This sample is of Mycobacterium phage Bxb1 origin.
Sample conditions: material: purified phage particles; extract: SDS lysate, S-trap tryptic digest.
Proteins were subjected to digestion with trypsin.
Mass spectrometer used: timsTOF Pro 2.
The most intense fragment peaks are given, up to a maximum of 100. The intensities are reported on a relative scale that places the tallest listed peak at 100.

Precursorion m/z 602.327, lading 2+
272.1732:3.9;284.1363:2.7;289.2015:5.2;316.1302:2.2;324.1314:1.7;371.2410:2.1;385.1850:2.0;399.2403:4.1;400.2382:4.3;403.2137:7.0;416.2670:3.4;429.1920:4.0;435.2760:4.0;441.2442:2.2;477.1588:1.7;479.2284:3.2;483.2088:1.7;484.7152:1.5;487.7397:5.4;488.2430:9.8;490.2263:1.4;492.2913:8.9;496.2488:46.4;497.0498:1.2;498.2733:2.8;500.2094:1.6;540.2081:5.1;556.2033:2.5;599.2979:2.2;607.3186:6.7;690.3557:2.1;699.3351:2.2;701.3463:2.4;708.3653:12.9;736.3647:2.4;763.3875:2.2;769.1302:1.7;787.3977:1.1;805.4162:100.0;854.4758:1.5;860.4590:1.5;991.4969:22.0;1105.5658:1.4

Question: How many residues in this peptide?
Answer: Its length is 10 residues.

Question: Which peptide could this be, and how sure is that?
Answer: VIWPTDGFIR
Confidence: 0.99

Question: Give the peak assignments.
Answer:
  284.1363 int(WP)
  371.2410 a(3)
  385.1850 int(WPT)
  399.2403 b(3)
  403.2137 y(7) 2+
  435.2760 y(3)
  487.7397 y(8)-NH3 2+
  492.2913 y(4)
  496.2488 y(8) 2+
  498.2733 int(IWPT)
  500.2094 int(WPTD)
  607.3186 y(5)
  690.3557 y(6)-H2O
  708.3653 y(6)
  787.3977 y(7)-H2O
  805.4162 y(7)
  991.4969 y(8)

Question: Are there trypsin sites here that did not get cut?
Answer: Missed cleavages: none.

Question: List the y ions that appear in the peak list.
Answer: y3, y4, y5, y6, y7 and y8.